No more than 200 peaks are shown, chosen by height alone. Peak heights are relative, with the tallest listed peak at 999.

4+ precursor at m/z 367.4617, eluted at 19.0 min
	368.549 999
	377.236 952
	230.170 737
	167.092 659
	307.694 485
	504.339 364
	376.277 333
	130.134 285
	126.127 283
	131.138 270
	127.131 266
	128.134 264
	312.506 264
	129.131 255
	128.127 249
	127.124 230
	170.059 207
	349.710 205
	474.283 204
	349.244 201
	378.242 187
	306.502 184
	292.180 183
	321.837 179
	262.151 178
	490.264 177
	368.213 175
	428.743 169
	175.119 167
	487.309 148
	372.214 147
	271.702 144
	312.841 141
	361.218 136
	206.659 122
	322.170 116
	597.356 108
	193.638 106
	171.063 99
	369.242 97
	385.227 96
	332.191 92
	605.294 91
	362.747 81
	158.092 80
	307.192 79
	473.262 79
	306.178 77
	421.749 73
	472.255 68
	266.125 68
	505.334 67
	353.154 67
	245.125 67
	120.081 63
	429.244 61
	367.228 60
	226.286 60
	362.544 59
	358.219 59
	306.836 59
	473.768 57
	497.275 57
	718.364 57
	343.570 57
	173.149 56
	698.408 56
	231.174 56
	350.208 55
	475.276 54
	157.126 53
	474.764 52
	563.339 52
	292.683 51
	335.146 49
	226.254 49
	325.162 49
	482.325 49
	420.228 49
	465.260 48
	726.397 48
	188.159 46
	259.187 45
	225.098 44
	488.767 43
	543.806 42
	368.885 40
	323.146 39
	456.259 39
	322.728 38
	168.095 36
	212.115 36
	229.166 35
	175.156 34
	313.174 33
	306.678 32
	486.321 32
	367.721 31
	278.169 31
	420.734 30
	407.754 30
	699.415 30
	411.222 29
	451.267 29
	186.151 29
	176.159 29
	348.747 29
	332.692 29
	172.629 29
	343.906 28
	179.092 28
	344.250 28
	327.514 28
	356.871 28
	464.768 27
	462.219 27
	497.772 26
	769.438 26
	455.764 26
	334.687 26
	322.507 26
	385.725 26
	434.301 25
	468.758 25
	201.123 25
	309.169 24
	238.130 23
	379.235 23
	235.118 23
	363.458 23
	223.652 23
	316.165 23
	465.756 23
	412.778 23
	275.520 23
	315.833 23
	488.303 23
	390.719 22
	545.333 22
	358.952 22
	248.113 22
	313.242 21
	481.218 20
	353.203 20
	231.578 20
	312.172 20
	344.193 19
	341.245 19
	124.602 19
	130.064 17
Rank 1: (+229.16)-FPHSAH(+57.02)QK(+229.16), fairly high
PTMs: a TMT 6/10/11-plex tag on the N-terminus, carbamidomethylation on H6 and a TMT 6/10/11-plex tag on K8
Molecular formula: C61[13C]8H105N17[15N]2O16
Backbone bonds with an ion: 7 of 7
From protein: Large ribosomal subunit protein eL14 (RPL14, P50914)
Protein positions: 64-71
Species: Homo sapiens
Neutral mass: 1465.818 Da
Fragment matches: 120.081 imm(F) | 126.127 reporter ion | 127.124 reporter ion | 127.131 reporter ion | 128.127 reporter ion | 128.134 reporter ion | 129.131 reporter ion | 130.134 reporter ion | 131.138 reporter ion | 230.170 whole tag | 231.174 whole tag iso1 | 306.178 b3++ | 306.678 b3++ iso1 | 321.837 b6+++ | 322.170 b6+++ iso1 | 322.507 b6+++ iso2 | 335.146 int(SAH(+57.02)-H2O) | 349.244 a1 | 349.710 y3++ | 350.208 y3++ iso1 | 353.154 int(SAH(+57.02)) | 376.277 y1 | 377.236 b1 | 378.242 b1 iso1 | 385.227 y4++ | 385.725 y4++ iso1 | 420.228 y5-NH3++ | 428.743 y5++ | 429.244 y5++ iso1 | 474.283 b2 | 486.321 y2-H2O | 487.309 y2-NH3 | 488.767 y6-NH3++ | 497.275 y6++ | 497.772 y6++ iso1 | 504.339 y2 | 698.408 y3 | 699.415 y3 iso1 | 769.438 y4

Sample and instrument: Sample organism: Homo sapiens. Experimental condition: strain: SaOS-2; material: osteosarcoma cells; tmt mix: MST4 overexpression and empty vector control, three replicates each. The protein sample was treated with trypsin for digestion. Mass spectrometer: Orbitrap Fusion. Fragmentation method: HCD.